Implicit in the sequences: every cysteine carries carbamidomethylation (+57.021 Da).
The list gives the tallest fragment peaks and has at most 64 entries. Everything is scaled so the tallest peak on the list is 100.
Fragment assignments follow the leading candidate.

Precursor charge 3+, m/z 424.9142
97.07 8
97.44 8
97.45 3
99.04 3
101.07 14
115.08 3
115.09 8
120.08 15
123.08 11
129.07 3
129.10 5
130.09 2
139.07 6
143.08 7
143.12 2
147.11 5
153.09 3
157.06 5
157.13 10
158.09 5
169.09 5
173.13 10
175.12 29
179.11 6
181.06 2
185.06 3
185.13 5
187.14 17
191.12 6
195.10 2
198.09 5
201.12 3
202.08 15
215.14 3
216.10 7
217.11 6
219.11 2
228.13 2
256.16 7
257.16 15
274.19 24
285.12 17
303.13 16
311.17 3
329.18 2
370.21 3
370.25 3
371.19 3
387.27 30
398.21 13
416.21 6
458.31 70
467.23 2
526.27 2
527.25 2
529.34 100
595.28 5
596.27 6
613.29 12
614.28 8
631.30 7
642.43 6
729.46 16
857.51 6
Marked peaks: 175.12 (y1 +R), 274.19 (y2 +V), 387.27 (y3 +I), 458.31 (y4 +A), 529.34 (y5 +A), 642.43 (y6 +L), 729.46 (y7 +S), 202.08 (b2 +SN), 303.13 (b3 +T), 416.21 (b4 +I), 631.30 (b6 +QS), 158.09 (y1-NH3), 257.16 (y2-NH3), 370.25 (y3-NH3), 185.06 (b2-NH3), 285.12 (b3-H2O), 398.21 (b4-H2O), 526.27 (b5-H2O), 613.29 (b6-H2O), 614.28 (b6-NH3), 115.09 (AA-CO internal), 143.08 (AA internal), 157.13 (LA-CO internal), 173.13 (SL-CO internal), 185.13 (LA internal), 187.14 (TI-CO internal), 198.09 (NT-H2O internal), 201.12 (SL internal), 215.14 (TI internal), 216.10 (NT internal), 256.16 (LAA internal), 311.17 (NTI-H2O internal), 329.18 (NTI internal), 101.07 (imm Q)
Plausible peptides: {"SNTIQSLAAIVR": "99%"}
Modified residues: none
Chemical formula: C54H97N17O18
Calculated monoisotopic mass: 1271.7197 Da
Protein: Guanine nucleotide-binding protein G(o) subunit alpha (Gnao1, P18872)
Stretches of unproven order: S1-N2

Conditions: Sample: Mus musculus. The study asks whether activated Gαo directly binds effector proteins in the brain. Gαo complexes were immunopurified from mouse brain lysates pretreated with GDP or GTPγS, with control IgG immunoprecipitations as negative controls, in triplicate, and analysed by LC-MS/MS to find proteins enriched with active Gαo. Sample conditions: material: whole brain lysate immunoprecipitate; treatment: anti-Gαo IP, GDP; dose: 100 µM nucleotide; extract: gel plug in-gel tryptic digest. Enzymatic digestion was performed using trypsin. MS/MS on Q Exactive Plus, fragmentation by HCD.